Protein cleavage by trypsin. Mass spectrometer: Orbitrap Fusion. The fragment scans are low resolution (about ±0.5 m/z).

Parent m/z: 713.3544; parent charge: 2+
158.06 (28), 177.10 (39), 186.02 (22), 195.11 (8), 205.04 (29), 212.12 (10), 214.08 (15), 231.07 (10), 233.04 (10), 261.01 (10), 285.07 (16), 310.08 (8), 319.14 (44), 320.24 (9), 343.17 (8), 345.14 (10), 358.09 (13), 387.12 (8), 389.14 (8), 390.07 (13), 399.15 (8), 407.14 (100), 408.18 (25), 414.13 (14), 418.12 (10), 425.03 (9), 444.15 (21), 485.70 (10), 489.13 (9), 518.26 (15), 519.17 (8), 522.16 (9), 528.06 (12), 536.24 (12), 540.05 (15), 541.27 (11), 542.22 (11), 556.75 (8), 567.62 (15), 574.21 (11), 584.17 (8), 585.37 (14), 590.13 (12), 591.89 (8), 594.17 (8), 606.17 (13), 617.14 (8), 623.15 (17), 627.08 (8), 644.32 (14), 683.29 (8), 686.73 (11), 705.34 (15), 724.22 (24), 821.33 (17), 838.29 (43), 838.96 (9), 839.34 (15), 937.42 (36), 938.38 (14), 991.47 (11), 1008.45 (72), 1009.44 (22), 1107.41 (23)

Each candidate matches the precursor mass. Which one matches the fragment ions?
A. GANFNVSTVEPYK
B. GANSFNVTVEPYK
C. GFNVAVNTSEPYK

Answer: C
Counting the matched b and y ions gives 6 for A, 5 for B and 13 for C.

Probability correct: 99%
Fragment annotation: 177.10 = a2, 205.04 = b2, 310.08 = y2, 319.14 = b3, 389.14 = y3-H2O, 390.07 = a4 or y3-NH3, 407.14 = y3, 408.18 = y3 iso1, 418.12 = b4, 489.13 = b5, 536.24 = y4, 606.17 = y5-NH3, 623.15 = y5, 724.22 = y6, 821.33 = y7-NH3, 838.29 = y7, 937.42 = y8, 938.38 = y8 iso1, 1008.45 = y9, 1009.44 = y9 iso1, 1107.41 = y10